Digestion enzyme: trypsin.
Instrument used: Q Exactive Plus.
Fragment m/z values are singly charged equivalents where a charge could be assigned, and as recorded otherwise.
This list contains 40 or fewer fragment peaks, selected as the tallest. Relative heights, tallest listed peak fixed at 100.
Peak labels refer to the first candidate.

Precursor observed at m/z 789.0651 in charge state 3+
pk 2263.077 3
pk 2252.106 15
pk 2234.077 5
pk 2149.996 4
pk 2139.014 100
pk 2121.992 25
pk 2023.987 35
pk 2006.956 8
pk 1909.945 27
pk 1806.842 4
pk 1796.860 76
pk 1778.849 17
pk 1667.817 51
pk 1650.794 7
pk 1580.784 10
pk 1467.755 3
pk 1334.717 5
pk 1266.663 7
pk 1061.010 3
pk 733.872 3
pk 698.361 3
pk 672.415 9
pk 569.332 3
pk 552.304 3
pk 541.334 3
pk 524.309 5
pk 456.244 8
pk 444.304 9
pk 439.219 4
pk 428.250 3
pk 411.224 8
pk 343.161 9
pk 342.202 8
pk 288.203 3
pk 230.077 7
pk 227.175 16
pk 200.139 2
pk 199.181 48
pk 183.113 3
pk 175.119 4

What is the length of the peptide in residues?
20 residues long.

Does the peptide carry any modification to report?
No, none.

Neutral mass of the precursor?
2364.173 Da, which is the difference m/z − 1.00728 multiplied by 3.

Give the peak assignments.
175.119 y1 +R | 288.203 y2 +L | 444.304 y3 +R | 672.415 y5 +LD | 552.304 y9(2+) | 1266.663 y10 +Y | 733.872 y12(2+) +AE | 1580.784 y13 +N | 1667.817 y14 +S | 1796.860 y15 +E | 1909.945 y16 +L | 2023.987 y17 +N | 2139.014 y18 +D | 2252.106 y19 +L | 227.175 b2 +LL | 342.202 b3 +D | 456.244 b4 +N | 569.332 b5 +L | 1806.842 b16 | 1650.794 y14-NH3 | 1778.849 y15-H2O | 2006.956 y17-NH3 | 2121.992 y18-NH3 | 1061.010 y18-H2O(2+) | 2234.077 y19-H2O | 439.219 b4-NH3 | 199.181 a2 | 428.250 a4 | 541.334 a5 | 230.077 DN internal | 343.161 LDN internal

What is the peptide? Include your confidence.
LLDNLESNAEYKGMDLDRLR (confidence 99%)

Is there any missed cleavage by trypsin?
The count is 2, after K12 and R18.

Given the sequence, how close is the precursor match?
The deviation from the calculated m/z of 789.0654 is -0.4 ppm.